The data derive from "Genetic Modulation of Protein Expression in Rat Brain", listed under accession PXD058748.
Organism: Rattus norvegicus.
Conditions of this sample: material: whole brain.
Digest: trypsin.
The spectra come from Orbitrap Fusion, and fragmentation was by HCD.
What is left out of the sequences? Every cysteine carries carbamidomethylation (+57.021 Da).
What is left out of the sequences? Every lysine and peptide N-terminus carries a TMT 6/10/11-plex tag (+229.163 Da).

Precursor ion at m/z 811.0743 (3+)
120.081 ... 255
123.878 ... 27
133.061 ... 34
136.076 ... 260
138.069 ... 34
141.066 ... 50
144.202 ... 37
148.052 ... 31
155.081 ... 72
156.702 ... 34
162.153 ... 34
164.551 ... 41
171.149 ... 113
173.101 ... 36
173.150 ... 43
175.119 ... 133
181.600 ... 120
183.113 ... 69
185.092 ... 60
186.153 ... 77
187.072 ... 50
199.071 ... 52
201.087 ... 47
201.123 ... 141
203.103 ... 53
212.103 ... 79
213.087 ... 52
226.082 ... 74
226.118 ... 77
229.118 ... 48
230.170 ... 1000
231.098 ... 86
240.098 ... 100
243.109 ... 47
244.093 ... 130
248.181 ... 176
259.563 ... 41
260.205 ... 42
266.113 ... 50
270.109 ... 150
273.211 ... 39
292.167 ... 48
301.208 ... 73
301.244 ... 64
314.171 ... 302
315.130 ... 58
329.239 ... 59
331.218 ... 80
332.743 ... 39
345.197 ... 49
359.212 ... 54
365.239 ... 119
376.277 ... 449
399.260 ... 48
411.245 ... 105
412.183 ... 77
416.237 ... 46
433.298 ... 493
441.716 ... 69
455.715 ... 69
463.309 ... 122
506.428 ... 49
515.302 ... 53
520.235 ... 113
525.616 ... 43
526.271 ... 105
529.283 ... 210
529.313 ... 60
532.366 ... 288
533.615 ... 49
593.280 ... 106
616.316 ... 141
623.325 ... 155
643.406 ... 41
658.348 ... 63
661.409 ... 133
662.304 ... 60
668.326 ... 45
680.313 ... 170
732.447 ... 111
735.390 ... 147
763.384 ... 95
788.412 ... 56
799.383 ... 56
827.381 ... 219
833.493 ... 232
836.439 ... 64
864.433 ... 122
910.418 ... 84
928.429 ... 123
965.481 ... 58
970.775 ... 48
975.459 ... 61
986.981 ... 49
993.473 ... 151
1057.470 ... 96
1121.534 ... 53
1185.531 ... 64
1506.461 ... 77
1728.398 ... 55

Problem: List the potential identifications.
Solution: M(+15.99)TDSFTEQADQVTAEVGK, probability 0.99

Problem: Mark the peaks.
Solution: 376.28 -> y1; 433.30 -> y2; 532.37 -> y3; 661.41 -> y4; 732.45 -> y5; 833.49 -> y6; 593.28 -> b3; 680.31 -> b4; 827.38 -> b5; 928.43 -> b6; 1057.47 -> b7; 1185.53 -> b8; 529.28 -> b3-CH4SO; 616.32 -> b4-CH4SO; 662.30 -> b4-H2O; 763.38 -> b5-CH4SO; 864.43 -> b6-CH4SO; 910.42 -> b6-H2O; 993.47 -> b7-CH4SO; 1121.53 -> b8-CH4SO; 799.38 -> a5; 315.13 -> internal QAD; 120.08 -> F immonium; 230.17 -> cleaved tag